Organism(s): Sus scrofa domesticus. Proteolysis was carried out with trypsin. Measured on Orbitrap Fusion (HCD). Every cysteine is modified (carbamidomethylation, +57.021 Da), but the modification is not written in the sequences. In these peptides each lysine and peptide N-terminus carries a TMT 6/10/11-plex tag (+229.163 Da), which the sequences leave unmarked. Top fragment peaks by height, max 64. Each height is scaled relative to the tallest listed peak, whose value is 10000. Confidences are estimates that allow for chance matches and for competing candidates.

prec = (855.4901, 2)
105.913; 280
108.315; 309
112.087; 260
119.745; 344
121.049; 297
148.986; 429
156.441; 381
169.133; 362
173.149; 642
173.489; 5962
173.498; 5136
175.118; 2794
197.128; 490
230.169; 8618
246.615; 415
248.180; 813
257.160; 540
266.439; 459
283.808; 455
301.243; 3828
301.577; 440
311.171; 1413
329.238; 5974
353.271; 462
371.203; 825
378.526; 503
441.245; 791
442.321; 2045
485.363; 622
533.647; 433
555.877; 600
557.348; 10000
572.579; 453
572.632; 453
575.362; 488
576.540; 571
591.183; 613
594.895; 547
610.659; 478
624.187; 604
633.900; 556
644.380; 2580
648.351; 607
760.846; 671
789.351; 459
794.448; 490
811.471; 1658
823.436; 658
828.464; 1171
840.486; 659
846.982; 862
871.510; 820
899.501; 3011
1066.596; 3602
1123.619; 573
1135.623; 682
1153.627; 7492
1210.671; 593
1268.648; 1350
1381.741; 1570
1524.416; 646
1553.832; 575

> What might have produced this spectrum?
VLDSPSAPVNLNVR [99%]

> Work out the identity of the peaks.
| m/z | ion |
|---|---|
| 112.087 | R-NH3 immonium |
| 169.133 | internal-PV-CO |
| 175.118 | y1 |
| 197.128 | internal-PV |
| 230.169 | tag ion |
| 257.160 | y2-NH3 |
| 301.243 | a1 |
| 311.171 | internal-PVN |
| 329.238 | b1 |
| 371.203 | y3-NH3 |
| 441.245 | internal-VNLN |
| 442.321 | b2 |
| 557.348 | b3 |
| 644.380 | b4 |
| 794.448 | y7-NH3 |
| 811.471 | y7 |
| 828.464 | b6 |
| 846.982 | precursor-NH3++ |
| 871.510 | a7 |
| 899.501 | b7 |
| 1066.596 | y10 |
| 1135.623 | y11-H2O |
| 1153.627 | y11 |
| 1268.648 | y12 |
| 1381.741 | y13 |

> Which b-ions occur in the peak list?
b1, b2, b3, b4, b6 and b7.